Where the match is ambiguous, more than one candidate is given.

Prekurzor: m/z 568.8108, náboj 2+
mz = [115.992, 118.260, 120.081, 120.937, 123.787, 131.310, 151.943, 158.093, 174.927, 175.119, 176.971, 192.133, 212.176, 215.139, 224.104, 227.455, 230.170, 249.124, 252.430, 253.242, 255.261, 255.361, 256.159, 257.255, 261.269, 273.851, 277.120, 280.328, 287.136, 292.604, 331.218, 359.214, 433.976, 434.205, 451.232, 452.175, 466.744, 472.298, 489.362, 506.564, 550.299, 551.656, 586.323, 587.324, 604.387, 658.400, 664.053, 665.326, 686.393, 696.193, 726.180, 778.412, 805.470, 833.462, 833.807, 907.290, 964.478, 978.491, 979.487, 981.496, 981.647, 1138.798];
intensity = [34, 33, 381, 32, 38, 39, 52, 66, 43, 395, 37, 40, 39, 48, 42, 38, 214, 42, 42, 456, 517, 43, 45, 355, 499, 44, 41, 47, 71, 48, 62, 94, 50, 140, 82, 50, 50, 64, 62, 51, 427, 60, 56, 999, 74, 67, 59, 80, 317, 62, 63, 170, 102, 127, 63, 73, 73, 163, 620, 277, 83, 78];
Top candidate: (tmt)-EIDVFER (confidence 99%)
Modified residues: a TMT 6/10/11-plex tag on the N-terminus | Error: -0.5 ppm | Explained intensity: 46% | Cleavages seen: 6 of 6 | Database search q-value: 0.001 | Organism: Mytilus galloprovincialis | Measured neutral mass: 1135.607 Da
Interpreted peaks: 587.324 = b3; 550.299 = y4; 175.119 = y1; 120.081 = F immonium; 686.393 = b4; 230.170 = cleaved tag; 778.412 = y6; 434.205 = y3-NH3; 833.462 = b5; 805.470 = a5; 359.214 = b1; 451.232 = y3; 665.326 = y5; 287.136 = y2-NH3; 658.400 = a4; 158.093 = y1-NH3; 472.298 = b2; 331.218 = a1; 249.124 = int FE-CO; 277.120 = int FE

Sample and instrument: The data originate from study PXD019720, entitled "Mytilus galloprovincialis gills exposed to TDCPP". The sample comes from Mytilus galloprovincialis. Conditions of this sample: run type: fraction series; material: gills; mixed conditions: control, solvent control (acetone) and TDCPP 10 µg/L at 7 and 28 days; extract: high pH reversed-phase peptide fraction; fraction: fraction 1. The digestion used trypsin. Tandem mass spectra were obtained on LTQ Orbitrap Elite.